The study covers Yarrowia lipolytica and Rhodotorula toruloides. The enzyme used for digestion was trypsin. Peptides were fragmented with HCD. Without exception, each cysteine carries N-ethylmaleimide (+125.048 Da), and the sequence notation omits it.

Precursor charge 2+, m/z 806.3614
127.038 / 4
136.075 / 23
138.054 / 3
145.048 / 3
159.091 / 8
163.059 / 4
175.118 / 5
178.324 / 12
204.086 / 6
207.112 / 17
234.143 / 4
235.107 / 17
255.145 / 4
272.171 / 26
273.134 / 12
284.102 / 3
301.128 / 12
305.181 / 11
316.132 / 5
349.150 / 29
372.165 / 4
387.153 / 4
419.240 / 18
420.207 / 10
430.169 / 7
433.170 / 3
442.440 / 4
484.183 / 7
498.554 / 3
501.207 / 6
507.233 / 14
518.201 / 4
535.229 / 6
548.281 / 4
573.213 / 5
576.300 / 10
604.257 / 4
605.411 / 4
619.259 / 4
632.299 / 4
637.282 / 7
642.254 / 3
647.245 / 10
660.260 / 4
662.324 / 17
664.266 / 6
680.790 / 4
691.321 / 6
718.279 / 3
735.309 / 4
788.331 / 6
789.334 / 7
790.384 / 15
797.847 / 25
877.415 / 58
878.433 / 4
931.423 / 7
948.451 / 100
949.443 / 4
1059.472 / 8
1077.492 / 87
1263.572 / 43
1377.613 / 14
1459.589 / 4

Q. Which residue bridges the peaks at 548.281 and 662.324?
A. gap=114.043; residue=asparagine (N); residue mass=114.043

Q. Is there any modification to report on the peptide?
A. No, there is none to report.

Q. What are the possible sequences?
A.
#1 YANWEASQNEFPR (99%)

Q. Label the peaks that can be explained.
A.
175.118	y1
272.171	y2
419.240	y3
548.281	y4
662.324	y5
790.384	y6
877.415	y7
948.451	y8
1077.492	y9
1263.572	y10
1377.613	y11
235.107	b2
349.150	b3
535.229	b4
664.266	b5
735.309	b6
255.145	y2-NH3
931.423	y8-NH3
1059.472	y9-H2O
680.790	y11-NH3++
518.201	b4-NH3
647.245	b5-NH3
718.279	b6-NH3
207.112	a2
507.233	a4
797.847	p-NH3++
273.134	int NW-CO
301.128	int NW
372.165	int ANW
430.169	int NWE
501.207	int ANWE
136.075	Y immonium
159.091	W immonium

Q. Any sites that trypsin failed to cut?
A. Zero.

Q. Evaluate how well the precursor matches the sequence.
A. The mass error is -1.9 ppm, as the calculated m/z is 806.3630.